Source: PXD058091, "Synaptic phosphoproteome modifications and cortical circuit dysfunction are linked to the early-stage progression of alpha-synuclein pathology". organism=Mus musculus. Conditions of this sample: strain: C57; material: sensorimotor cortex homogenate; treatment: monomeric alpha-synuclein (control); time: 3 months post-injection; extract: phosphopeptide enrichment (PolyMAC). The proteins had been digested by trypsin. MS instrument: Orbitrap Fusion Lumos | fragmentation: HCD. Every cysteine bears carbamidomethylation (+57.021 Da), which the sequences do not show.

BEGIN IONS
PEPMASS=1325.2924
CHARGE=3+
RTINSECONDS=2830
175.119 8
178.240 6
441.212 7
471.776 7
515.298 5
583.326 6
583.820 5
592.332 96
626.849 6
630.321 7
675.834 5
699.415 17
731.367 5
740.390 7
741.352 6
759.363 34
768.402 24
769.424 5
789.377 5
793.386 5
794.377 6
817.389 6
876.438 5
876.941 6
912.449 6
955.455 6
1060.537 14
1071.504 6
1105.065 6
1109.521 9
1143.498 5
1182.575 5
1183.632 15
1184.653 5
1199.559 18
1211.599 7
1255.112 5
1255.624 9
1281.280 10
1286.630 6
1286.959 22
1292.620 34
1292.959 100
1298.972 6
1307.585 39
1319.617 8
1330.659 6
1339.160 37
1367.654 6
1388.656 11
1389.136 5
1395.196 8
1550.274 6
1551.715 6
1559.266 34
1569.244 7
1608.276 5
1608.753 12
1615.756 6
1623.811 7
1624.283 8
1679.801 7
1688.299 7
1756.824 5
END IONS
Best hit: KANSTQEPSQQPASSGASPLSASEGPES[+79.9663]PGSSRPSVAGLR [more likely than not, 80%] / none of these [less likely, 20%]
Precursor neutral mass: 3972.855 Da
Fragment ions: 175.119 -> y1, 441.212 -> int. PSQQ, 471.776 -> y9^2, 515.298 -> y10^2, 583.326 -> y12-H2O^2, 583.820 -> y12-NH3^2, 592.332 -> y12^2, 626.849 -> y13-H3PO4^2, 630.321 -> b6, 675.834 -> y13^2, 699.415 -> y7, 731.367 -> a7, 741.352 -> b7-H2O, 759.363 -> b7, 768.402 -> y16-H3PO4^2, 817.389 -> y16^2, 876.438 -> y18-H3PO4^2, 876.941 -> y18-H3PO4^2 13C, 955.455 -> y20-H3PO4^2, 1060.537 -> y22-H3PO4^2, 1071.504 -> b10, 1109.521 -> y22^2, 1183.632 -> y12, 1199.559 -> b11, 1211.599 -> y26-H3PO4^2, 1255.112 -> y27-H3PO4^2, 1255.624 -> y27-H3PO4^2 13C, 1292.620 -> parent-H3PO4^3, 1292.959 -> parent-H3PO4^3 13C, 1319.617 -> parent-NH3^3, 1339.160 -> y29-H3PO4^2, 1367.654 -> b13, 1559.266 -> y33-H3PO4^2, 1608.276 -> y33^2, 1615.756 -> y16-H2O, 1623.811 -> y34-H3PO4^2, 1756.824 -> b18